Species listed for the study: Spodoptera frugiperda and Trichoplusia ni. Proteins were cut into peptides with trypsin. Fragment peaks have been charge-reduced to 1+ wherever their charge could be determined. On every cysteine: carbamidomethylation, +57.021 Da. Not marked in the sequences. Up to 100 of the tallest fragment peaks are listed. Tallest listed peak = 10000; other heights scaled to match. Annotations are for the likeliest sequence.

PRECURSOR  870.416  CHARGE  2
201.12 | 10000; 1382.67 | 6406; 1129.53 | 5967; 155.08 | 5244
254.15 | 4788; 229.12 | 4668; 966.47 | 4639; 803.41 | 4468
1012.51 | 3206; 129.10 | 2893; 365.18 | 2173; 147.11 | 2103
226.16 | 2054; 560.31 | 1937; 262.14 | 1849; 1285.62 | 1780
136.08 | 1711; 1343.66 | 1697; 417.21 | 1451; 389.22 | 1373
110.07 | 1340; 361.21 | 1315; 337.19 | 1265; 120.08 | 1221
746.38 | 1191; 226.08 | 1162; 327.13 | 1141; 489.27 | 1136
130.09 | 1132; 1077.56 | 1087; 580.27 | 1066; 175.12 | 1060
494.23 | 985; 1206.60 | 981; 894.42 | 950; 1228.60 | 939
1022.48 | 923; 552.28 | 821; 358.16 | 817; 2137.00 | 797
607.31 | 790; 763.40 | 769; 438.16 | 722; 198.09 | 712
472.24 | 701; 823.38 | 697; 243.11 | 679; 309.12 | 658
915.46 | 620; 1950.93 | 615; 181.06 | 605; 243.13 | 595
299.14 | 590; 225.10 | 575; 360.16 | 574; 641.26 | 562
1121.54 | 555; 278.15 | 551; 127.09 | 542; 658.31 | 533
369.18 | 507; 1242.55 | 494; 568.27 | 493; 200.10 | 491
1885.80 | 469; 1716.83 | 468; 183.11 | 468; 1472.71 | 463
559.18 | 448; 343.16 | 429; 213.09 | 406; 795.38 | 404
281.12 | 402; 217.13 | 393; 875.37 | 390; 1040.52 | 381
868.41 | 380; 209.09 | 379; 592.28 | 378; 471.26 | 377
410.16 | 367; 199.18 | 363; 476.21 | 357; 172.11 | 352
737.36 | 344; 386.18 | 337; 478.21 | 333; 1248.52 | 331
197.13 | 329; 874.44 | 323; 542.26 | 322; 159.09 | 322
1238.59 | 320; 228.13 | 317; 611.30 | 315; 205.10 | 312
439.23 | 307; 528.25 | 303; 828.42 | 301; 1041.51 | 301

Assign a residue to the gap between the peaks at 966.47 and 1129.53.
Delta = 163.06; match: tyrosine (Y) (residue mass 163.06).

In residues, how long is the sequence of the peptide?
Peptide length = 15 residues.

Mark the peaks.
147.11	y1 +K
262.14	y2 +D
361.21	y3 +V
489.27	y4 +Q
560.31	y5 +A
746.38	y6 +W
803.41	y7 +G
966.47	y8 +Y
1129.53	y9 +Y
1228.60	y10 +V
1285.62	y11 +G
1382.67	y12 +P
229.12	b2 +DL
358.16	b3 +E
611.30	b6 +PGV
129.10	y1-H2O
130.09	y1-NH3
471.26	y4-H2O
472.24	y4-NH3
201.12	a2
127.09	int PG-CO
155.08	int PG
172.11	int AQ-CO
200.10	int AQ
228.13	int QV
243.13	int LE
254.15	int PGV
343.16	int QVD
386.18	int WAQ
417.21	int PGVY
478.21	int YGWA
580.27	int PGVYY
136.08	immonium Y
159.09	immonium W

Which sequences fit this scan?
1. DLEPGVYYGWAQVDK, 0.99